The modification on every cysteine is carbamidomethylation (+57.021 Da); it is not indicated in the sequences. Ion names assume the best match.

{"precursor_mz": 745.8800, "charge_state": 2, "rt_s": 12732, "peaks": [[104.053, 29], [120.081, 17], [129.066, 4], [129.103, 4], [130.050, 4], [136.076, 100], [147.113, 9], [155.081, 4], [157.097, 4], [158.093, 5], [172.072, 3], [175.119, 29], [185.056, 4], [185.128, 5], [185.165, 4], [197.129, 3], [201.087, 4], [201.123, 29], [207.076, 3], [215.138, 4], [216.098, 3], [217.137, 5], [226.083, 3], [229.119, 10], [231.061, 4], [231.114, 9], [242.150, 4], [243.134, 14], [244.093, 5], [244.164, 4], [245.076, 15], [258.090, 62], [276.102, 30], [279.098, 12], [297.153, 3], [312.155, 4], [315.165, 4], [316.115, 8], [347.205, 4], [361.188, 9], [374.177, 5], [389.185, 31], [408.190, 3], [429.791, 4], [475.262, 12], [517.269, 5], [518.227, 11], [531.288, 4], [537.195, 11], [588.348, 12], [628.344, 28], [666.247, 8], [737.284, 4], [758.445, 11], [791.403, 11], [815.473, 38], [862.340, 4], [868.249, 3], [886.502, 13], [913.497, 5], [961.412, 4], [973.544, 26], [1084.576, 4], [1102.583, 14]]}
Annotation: 175.119 = y(1) +R; 347.205 = y(3) +TA; 475.262 = y(4) +Q; 588.348 = y(5) +I; 758.445 = y(7) +GL; 815.473 = y(8) +G; 886.502 = y(9) +A; 973.544 = y(10) +S; 1102.583 = y(11) +E; 276.102 = b(2) +[+43.0058]-TM; 389.185 = b(3) +L; 518.227 = b(4) +E; 158.093 = y(1)-NH3; 1084.576 = y(11)-H2O; 258.090 = b(2)-H2O; 361.188 = a(3); 129.066 = internal AG; 215.138 = internal LE-CO; 216.098 = internal SAG; 242.150 = internal IQ; 243.134 = internal LE; 374.177 = internal MLE; 104.053 = M immonium
Potential peptides:
#1 [+43.0058]-TMLESAGGLIQTAR [high, 90%]
Elemental formula: C61H107N19O22S
Calculated mass: 1489.7559 Da
Mass error: -7.0 ppm
Share of listed intensity explained: 50%
Organism: Homo sapiens
Residues the ladder does not order: T1-M2, G8-L9, T12-A13

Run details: Taxon: Homo sapiens. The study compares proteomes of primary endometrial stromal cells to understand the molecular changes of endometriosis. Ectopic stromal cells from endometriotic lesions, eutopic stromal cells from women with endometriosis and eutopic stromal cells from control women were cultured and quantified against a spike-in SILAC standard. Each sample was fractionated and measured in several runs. Protease for the digest: trypsin. Fragmentation technique: HCD.